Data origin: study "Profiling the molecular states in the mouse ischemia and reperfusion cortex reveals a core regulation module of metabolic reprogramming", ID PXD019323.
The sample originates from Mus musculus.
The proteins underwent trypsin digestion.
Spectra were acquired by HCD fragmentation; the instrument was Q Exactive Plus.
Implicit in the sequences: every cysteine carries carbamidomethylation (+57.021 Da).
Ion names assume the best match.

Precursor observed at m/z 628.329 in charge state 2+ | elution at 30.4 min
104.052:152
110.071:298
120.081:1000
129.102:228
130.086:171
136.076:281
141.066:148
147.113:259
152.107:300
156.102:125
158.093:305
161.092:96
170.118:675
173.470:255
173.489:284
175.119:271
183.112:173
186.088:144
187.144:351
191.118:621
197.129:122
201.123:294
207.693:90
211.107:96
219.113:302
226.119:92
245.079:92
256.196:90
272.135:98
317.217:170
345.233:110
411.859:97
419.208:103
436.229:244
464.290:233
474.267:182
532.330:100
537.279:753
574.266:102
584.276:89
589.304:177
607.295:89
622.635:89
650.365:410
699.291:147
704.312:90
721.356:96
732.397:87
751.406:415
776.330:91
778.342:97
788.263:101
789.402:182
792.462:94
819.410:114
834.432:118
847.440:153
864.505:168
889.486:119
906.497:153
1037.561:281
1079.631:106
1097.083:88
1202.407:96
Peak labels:
147.11	y1
317.22	y3
464.29	y4
792.46	y6
906.50	y7
1037.56	y8
219.11	b2
129.10	y1-18
130.09	y1-17
889.49	y7-17
191.12	a2
574.27	int. MNNK[hydroxyisobutyryl]
104.05	imm. M
120.08	imm. F
Matches:
1. AFMNNK[hydroxyisobutyryl]FGIK (confidence 90%)
Mods: hydroxyisobutyrylation on K6
Formula: C58H90N14O15S
Matched intensity: 30%
Bond coverage: 6 of 9
Protein match: Protein diaphanous homolog 1 (Diaph1, O08808)
Location: 214-223
Observed mass: 1254.643 Da
Order taken from the database: A1-F2, N5-K6, G8-I9